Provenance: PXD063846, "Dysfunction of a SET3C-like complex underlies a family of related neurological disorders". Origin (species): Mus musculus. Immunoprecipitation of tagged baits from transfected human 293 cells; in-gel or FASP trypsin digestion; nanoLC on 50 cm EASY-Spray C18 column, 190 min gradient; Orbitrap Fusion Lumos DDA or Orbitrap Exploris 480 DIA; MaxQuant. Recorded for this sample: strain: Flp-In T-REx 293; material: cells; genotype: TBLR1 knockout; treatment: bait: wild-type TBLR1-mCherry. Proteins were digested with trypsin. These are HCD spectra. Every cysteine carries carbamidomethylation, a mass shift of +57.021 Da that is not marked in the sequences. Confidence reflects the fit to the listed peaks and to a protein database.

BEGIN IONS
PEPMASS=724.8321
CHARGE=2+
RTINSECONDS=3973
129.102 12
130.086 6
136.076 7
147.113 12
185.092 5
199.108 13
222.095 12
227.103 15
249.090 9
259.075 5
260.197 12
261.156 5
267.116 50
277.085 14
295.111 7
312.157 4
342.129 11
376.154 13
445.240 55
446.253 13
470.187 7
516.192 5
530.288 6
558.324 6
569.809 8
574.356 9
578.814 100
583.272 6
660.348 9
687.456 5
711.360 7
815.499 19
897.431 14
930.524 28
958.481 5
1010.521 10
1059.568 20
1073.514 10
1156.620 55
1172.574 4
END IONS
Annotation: 129.102 y1-H2O, 130.086 y1-NH3, 147.113 y1, 249.090 a2, 259.075 b2-H2O, 261.156 y2, 277.085 b2, 312.157 b3-CH4SO, 376.154 b3, 445.240 y4, 558.324 y5, 958.481 y9, 1073.514 y10, 1172.574 y11
Call: M(+15.99)EVDGDVEIPSNK (prob. 99%)
Mods: oxidation on M1
Elemental formula: C59H97N15O25S
Precursor error: -0.3 ppm
Explained intensity: 26%
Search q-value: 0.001
Species: Mus musculus
Observed mass: 1447.650 Da
Order not fixed by the main ion series: M1-E2, G5-E8, P10-S11